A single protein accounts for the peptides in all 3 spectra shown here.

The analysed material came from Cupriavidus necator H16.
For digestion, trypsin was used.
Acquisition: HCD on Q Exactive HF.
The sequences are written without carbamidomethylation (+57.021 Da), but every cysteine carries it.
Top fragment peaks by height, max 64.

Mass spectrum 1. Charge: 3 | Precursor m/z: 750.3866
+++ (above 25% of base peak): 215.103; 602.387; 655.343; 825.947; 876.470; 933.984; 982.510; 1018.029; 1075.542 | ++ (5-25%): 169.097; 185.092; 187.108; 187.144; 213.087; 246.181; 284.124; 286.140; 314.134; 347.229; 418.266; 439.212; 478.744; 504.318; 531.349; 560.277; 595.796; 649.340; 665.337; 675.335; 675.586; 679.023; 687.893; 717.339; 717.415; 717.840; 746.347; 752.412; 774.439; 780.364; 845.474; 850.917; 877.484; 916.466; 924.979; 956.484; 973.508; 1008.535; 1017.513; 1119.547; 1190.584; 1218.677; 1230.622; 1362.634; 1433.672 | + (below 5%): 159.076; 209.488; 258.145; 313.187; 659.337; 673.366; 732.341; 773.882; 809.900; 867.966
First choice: VDAPDTFERPIYAGN(deam)AIATVK
Estimated confidence: confident, 99%
Identified fragments: 169.10 -> internal-AP; 185.09 -> internal-PD-CO; 187.11 -> a2; 213.09 -> internal-PD; 215.10 -> b2; 246.18 -> y2; 258.15 -> a3; 284.12 -> internal-DAP; 286.14 -> b3; 314.13 -> internal-PDT; 347.23 -> y3; 418.27 -> y4; 531.35 -> y5; 602.39 -> y6; 655.34 -> y18(3+); 679.02 -> y19(3+); 687.89 -> y13(2+); 717.42 -> y7; 746.35 -> internal-PDTFER; 752.41 -> y14(2+); 774.44 -> y8; 825.95 -> y15(2+); 845.47 -> y9; 876.47 -> y16(2+); 924.98 -> y17-H2O(2+); 933.98 -> y17(2+); 973.51 -> y18-H2O(2+); 982.51 -> y18(2+); 1008.54 -> y10; 1018.03 -> y19(2+); 1075.54 -> y20(2+); 1218.68 -> y12

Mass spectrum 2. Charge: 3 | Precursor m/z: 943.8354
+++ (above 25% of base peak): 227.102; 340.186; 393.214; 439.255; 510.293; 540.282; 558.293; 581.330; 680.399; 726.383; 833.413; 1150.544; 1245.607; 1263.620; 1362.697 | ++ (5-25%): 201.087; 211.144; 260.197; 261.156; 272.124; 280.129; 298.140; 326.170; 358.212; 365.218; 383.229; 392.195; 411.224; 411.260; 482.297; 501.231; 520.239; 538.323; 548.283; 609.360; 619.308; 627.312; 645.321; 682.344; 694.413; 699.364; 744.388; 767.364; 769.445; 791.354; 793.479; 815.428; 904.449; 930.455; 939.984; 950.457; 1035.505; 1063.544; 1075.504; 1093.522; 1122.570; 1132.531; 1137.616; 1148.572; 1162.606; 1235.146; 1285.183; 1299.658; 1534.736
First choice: EAPIFSVADYGLVGDLNTVVPELVAALG
Estimated confidence: confident, 99%
Identified fragments: 201.09 -> b2; 272.12 -> internal-VGD; 280.13 -> b3-H2O; 298.14 -> b3; 326.17 -> internal-VPE; 340.19 -> internal-PEL; 358.21 -> internal-PIF; 383.23 -> a4; 393.21 -> b4-H2O; 411.22 -> b4; 439.26 -> internal-VPEL; 510.29 -> internal-PELVA; 540.28 -> b5-H2O; 558.29 -> b5; 581.33 -> internal-PELVAA; 627.31 -> b6-H2O; 645.32 -> b6; 726.38 -> b7-H2O; 744.39 -> b7; 769.45 -> y8; 815.43 -> b8; 930.46 -> b9; 1075.50 -> b10-H2O; 1093.52 -> b10; 1132.53 -> b11-H2O; 1150.54 -> b11; 1245.61 -> b12-H2O; 1263.62 -> b12; 1362.70 -> b13; 1534.74 -> b15

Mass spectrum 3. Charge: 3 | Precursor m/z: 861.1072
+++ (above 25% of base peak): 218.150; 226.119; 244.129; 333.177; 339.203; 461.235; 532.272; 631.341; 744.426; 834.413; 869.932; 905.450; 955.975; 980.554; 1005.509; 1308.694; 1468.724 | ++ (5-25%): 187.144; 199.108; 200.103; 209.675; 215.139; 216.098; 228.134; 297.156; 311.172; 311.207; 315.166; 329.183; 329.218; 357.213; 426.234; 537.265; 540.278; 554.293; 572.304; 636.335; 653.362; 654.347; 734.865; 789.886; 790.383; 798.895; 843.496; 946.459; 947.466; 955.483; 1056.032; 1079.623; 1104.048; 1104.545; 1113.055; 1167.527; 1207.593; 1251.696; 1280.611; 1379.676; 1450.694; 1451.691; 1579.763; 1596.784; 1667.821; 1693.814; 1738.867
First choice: AATLNTVTAAAQCGGDVHVLVAGAN(deam)AK
Estimated confidence: confident, 99%
Identified fragments: 187.14 -> internal-TL-CO; 200.10 -> internal-AQ; 215.14 -> internal-TL; 216.10 -> internal-NT; 218.15 -> y2; 226.12 -> b3-H2O; 228.13 -> internal-LN; 244.13 -> b3; 311.17 -> internal-TLN-H2O; 315.17 -> y3-H2O; 329.18 -> internal-TLN; 329.22 -> a4; 333.18 -> y3; 339.20 -> b4-H2O; 357.21 -> b4; 461.24 -> y5; 532.27 -> y6; 554.29 -> b6-H2O; 572.30 -> b6; 631.34 -> y7; 653.36 -> b7-H2O; 654.35 -> b7-NH3; 734.87 -> y15(2+); 744.43 -> y8; 789.89 -> y16-H2O(2+); 790.38 -> y16-NH3(2+); 798.90 -> y16(2+); 834.41 -> y17(2+); 843.50 -> y9; 869.93 -> y18(2+); 905.45 -> y19(2+); 947.47 -> y20-NH3(2+); 955.98 -> y20(2+); 980.55 -> y10; 1005.51 -> y21(2+); 1056.03 -> y22(2+); 1079.62 -> y11; 1104.05 -> y23-H2O(2+); 1104.55 -> y23-NH3(2+); 1113.06 -> y23(2+); 1308.69 -> y14; 1451.69 -> y15-NH3; 1468.72 -> y15; 1579.76 -> y16-NH3; 1596.78 -> y16; 1667.82 -> y17; 1738.87 -> y18

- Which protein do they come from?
  Electron transfer flavoprotein subunit alpha (fixB, Q0KDF9).

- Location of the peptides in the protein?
  AATLNTVTAAAQCGGDVHVLVAGANAK (16-42), VDAPDTFERPIYAGNAIATVK (117-137), EAPIFSVADYGLVGDLNTVVPELVAALG (284-311).

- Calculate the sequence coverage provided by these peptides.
  Sequence coverage: 76/311 residues, 24%.